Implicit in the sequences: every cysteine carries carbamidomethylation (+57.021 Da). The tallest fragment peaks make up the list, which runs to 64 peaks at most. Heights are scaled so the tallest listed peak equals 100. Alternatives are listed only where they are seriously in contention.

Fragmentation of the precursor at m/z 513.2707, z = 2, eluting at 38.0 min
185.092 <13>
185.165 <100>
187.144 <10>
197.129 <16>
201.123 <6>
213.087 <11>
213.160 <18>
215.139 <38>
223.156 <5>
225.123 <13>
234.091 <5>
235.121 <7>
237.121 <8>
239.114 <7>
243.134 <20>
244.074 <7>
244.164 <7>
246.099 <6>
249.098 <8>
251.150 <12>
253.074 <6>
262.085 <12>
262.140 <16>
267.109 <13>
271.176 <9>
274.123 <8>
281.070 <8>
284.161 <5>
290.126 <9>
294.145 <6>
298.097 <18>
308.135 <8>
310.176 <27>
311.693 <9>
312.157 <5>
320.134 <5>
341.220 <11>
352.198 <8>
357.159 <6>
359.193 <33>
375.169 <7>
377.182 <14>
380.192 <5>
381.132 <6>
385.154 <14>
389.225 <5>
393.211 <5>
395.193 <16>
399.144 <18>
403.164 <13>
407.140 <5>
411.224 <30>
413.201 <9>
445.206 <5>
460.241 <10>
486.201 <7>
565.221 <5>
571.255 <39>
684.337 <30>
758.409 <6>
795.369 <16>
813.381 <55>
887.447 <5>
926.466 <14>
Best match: VIELCTYK (99%)
Formula: C46H76N10O14S
Share of listed intensity explained: 43%
Precursor neutral mass: 1024.527 Da
Residues the ladder does not order: Y7-K8
Interpreted peaks:
185.165	a2
213.160	b2
310.176	y2
357.159	int. LCT-H2O
375.169	int. LCT
385.154	int. ELC-H2O
393.211	y3-H2O
403.164	int. ELC
411.224	y3
571.255	y4
684.337	y5
795.369	y6-H2O
813.381	y6
926.466	y7

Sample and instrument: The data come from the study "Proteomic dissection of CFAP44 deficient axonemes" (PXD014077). Sample species: Leishmania mexicana MHOM/GT/2001/U1103. Recorded for this sample: strain: MHOM/GT/2001/U1103 Cas9 T7; material: flagellar skeletons (axonemes) of promastigotes; genotype: parental (Cas9 T7); extract: detergent- and salt-insoluble flagellar skeleton fraction. Peptides were generated by digestion with trypsin. Run on Q Exactive, fragmented with HCD.